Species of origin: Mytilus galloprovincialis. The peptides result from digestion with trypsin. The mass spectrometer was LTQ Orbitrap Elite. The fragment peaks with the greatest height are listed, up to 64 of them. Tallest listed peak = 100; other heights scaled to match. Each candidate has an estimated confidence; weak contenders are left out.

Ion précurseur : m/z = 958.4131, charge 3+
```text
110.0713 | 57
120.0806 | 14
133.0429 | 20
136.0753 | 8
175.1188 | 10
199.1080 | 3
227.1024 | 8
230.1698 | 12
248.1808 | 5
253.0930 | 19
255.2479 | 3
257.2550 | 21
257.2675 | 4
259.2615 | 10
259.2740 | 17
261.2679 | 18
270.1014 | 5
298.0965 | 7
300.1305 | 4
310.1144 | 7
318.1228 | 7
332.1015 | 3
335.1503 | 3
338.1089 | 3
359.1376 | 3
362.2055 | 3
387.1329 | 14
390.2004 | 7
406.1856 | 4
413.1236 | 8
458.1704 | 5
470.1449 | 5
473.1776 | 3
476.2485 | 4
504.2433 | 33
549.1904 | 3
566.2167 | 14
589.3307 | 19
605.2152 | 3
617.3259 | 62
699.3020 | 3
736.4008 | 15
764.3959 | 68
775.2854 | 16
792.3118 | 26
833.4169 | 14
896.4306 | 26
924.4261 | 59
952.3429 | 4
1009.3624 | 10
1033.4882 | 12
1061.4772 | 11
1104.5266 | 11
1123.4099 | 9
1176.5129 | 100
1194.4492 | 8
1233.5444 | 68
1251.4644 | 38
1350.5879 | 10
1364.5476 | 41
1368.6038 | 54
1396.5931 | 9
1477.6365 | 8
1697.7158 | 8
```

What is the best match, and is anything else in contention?
(+229.16)-C(+57.02)NLFC(+57.02)HDGYILGANGC(+57.02)PEC(+57.02)AC(+57.02)R (prob. 99%)

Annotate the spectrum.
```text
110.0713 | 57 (imm H)
120.0806 | 14 (imm F)
133.0429 | 20 (imm C(cam))
136.0753 | 8 (imm Y)
175.1188 | 10 (y1)
199.1080 | 3 (internal-PE-CO)
227.1024 | 8 (internal-PE)
230.1698 | 12 (tag ion)
248.1808 | 5 (?)
253.0930 | 19 (internal-HD)
255.2479 | 3 (?)
257.2550 | 21 (?)
257.2675 | 4 (?)
259.2615 | 10 (?)
259.2740 | 17 (?)
261.2679 | 18 (?)
270.1014 | 5 (internal-C(+57.02)H-CO)
298.0965 | 7 (internal-C(+57.02)H)
300.1305 | 4 (internal-GANG)
310.1144 | 7 (internal-HDG)
318.1228 | 7 (y2-NH3)
332.1015 | 3 (internal-NGC(+57.02))
335.1503 | 3 (y2)
338.1089 | 3 (?)
359.1376 | 3 (?)
362.2055 | 3 (a1)
387.1329 | 14 (internal-C(+57.02)PE)
390.2004 | 7 (b1)
406.1856 | 4 (y3)
413.1236 | 8 (internal-C(+57.02)HD)
458.1704 | 5 (internal-PEC(+57.02)A)
470.1449 | 5 (internal-C(+57.02)HDG)
473.1776 | 3 (internal-HDGY)
476.2485 | 4 (a2)
504.2433 | 33 (b2)
549.1904 | 3 (y4-NH3)
566.2167 | 14 (y4)
589.3307 | 19 (a3)
605.2152 | 3 (?)
617.3259 | 62 (b3)
699.3020 | 3 (?)
736.4008 | 15 (a4)
764.3959 | 68 (b4)
775.2854 | 16 (y6-NH3)
792.3118 | 26 (y6)
833.4169 | 14 (?)
896.4306 | 26 (a5)
924.4261 | 59 (b5)
952.3429 | 4 (y7)
1009.3624 | 10 (y8)
1033.4882 | 12 (a6)
1061.4772 | 11 (b6)
1104.5266 | 11 (?)
1123.4099 | 9 (y9)
1176.5129 | 100 (b7)
1194.4492 | 8 (y10)
1233.5444 | 68 (?)
1251.4644 | 38 (y11)
1350.5879 | 10 (?)
1364.5476 | 41 (y12)
1368.6038 | 54 (a9)
1396.5931 | 9 (b9)
1477.6365 | 8 (y13)
1697.7158 | 8 (y15)
```

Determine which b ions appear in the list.
b1, b2, b3, b4, b5, b6, b7 and b9.

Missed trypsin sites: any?
There are none.

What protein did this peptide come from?
Uncharacterized protein (MGAL_10B060702, A0A8B6BUM0), residues 46 to 67.